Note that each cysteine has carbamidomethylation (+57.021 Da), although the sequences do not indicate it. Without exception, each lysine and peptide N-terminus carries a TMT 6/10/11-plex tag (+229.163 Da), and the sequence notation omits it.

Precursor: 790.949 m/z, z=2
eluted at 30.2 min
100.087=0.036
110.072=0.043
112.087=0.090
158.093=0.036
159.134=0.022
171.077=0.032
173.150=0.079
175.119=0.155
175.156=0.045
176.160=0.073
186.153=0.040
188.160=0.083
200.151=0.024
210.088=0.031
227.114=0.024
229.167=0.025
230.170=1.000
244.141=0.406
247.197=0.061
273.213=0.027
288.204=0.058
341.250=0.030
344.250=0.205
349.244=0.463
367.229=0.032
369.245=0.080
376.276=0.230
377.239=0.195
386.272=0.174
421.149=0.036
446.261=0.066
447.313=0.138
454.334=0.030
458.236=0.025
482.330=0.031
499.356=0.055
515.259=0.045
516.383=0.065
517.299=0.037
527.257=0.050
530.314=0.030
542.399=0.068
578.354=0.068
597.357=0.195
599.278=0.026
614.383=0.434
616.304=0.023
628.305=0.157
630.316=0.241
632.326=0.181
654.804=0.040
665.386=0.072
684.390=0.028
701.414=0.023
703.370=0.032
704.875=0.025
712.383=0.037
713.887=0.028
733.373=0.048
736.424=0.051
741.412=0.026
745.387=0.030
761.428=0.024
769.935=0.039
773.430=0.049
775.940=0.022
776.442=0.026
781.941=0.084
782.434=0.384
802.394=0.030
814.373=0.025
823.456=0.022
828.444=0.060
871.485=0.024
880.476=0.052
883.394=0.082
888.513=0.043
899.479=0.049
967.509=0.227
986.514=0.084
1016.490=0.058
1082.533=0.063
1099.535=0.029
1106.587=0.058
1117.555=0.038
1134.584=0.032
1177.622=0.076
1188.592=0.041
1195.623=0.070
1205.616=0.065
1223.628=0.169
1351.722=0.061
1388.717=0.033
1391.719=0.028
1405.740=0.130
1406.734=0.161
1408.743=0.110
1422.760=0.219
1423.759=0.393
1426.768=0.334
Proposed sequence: RLDSGSASMAK
How sure: 99%
Mods: only the fixed ones | Backbone bonds with an ion: 10 of 10 | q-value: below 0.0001 | Protein match: Long-chain specific acyl-CoA dehydrogenase, mitochondrial (Acadl, P51174) | Position in protein: 359-369 | Neutral mass: 1579.883 Da | Residues whose order the peaks leave open: none
Peak assignments:
376.28 → y1
447.31 → y2
578.35 → y3
665.39 → y4
736.42 → y5
823.46 → y6
880.48 → y7
967.51 → y8
1082.53 → y9
1195.62 → y10
386.27 → b1
499.36 → b2
614.38 → b3
701.41 → b4
1134.58 → b9
1205.62 → b10
482.33 → b2-NH3
597.36 → b3-NH3
684.39 → b4-NH3
741.41 → b5-NH3
828.44 → b6-NH3
899.48 → b7-NH3
986.51 → b8-NH3
1117.56 → b9-NH3
1188.59 → b10-NH3
1106.59 → a9
1177.62 → a10
781.94 → parent-H2O 2+
782.43 → parent-NH3 2+
112.09 → R-NH3 immonium
230.17 → cleaved tag

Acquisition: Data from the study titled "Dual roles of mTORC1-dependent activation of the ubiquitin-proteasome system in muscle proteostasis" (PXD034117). The biological material was derived from Mus musculus. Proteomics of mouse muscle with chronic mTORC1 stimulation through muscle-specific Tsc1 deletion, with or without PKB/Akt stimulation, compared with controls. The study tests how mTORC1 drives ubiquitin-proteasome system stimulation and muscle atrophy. The sample: material: skeletal muscle. The digest was prepared with trypsin. Tandem mass spectra were obtained on Q Exactive HF.